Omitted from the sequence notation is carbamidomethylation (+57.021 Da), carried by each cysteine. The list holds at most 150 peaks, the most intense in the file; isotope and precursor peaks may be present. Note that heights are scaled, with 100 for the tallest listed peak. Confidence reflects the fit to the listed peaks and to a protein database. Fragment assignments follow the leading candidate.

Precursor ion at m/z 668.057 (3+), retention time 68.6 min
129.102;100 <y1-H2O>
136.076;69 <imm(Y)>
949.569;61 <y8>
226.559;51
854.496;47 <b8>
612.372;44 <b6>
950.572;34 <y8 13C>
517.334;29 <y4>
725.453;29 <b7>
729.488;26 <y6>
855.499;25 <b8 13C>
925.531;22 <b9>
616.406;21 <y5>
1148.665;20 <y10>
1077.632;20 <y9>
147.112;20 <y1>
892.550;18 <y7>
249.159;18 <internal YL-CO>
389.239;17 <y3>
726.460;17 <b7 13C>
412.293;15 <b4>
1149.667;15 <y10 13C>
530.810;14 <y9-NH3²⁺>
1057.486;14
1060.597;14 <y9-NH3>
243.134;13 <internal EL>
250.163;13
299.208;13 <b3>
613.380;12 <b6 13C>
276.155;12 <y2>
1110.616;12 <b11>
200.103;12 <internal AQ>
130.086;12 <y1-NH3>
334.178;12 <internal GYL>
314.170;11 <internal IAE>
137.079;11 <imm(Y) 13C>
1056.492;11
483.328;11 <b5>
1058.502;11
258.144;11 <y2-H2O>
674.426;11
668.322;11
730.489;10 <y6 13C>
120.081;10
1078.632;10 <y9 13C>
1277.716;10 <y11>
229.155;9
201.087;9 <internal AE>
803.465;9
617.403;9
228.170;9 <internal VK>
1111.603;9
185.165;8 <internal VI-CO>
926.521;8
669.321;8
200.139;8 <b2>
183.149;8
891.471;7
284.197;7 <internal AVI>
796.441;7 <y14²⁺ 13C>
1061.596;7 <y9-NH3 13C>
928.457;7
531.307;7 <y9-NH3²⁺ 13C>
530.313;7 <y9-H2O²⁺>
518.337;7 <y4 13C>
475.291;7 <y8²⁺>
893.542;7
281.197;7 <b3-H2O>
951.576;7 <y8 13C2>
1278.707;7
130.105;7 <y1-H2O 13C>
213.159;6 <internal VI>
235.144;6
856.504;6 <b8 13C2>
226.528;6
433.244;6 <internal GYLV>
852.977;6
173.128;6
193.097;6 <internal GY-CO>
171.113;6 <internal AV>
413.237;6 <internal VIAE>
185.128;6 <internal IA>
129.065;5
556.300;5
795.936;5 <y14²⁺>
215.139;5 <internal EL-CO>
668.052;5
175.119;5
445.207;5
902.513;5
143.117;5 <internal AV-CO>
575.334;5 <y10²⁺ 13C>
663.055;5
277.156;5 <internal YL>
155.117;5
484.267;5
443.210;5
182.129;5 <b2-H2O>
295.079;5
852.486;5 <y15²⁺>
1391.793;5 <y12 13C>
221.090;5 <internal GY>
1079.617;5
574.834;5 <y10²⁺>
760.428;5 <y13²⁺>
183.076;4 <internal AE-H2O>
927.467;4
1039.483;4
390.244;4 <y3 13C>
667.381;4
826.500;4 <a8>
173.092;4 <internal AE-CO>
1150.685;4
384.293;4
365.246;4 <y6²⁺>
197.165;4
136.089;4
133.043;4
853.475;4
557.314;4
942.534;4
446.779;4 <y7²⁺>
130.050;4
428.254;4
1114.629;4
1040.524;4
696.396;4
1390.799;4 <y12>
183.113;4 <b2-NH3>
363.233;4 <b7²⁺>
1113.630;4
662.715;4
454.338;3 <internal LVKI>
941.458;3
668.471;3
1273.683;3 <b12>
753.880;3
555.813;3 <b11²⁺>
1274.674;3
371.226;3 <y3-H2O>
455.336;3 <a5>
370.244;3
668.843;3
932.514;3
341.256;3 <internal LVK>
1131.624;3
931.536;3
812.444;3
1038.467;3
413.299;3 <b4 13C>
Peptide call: KAVIAELEAQGYLVKIEK
Confidence in the match: confident, 99%
Modifications: none
Elemental formula: C92H156N22O27
Explained intensity: 73%
From protein: Valine--tRNA ligase (valS, H9UBI1)
Position in protein: 317-334
Residues the ladder does not order: K1-A2

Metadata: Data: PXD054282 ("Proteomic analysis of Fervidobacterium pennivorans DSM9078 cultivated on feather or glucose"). The sample was prepared from Fervidobacterium pennivorans DSM 9078. The sample: strain: DSM 9078; genome: CP003260. Protease used: trypsin. Run on Orbitrap Exploris 480.